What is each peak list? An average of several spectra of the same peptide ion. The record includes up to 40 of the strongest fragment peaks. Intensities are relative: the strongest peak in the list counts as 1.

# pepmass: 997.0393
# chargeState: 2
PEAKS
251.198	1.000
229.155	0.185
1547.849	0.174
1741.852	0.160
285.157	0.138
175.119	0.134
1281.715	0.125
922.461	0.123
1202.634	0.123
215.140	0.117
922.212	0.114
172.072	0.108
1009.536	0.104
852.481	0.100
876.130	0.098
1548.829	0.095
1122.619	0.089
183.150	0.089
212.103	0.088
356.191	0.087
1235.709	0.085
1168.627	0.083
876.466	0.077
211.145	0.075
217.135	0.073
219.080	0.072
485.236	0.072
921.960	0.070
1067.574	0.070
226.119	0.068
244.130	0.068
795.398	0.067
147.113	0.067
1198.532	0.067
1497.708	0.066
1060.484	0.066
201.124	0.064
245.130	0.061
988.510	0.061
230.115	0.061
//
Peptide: [Carbamyl]-QLAEQVLTHLDLNGIASK [0.90]
Modifications: carbamylation on the N-terminus
Molecular formula: C86H145N25O29
Calculated mass: 1992.0640 Da
Explained intensity: 17%
Protein match: Arginine--tRNA ligase (argS, P11875)
Protein positions: 57-74
Stretches of unproven order: Q5-V6, H9-S17
Assigned peaks:
* 147.113 = y1
* 172.072 = b1
* 285.157 = b2
* 356.191 = b3
* 485.236 = b4
* 988.510 = p-NH3++
* 1067.574 = y10
* 1168.627 = y11
* 1281.715 = y12

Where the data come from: The sample comes from Escherichia coli. Which fragmentation method? HCD.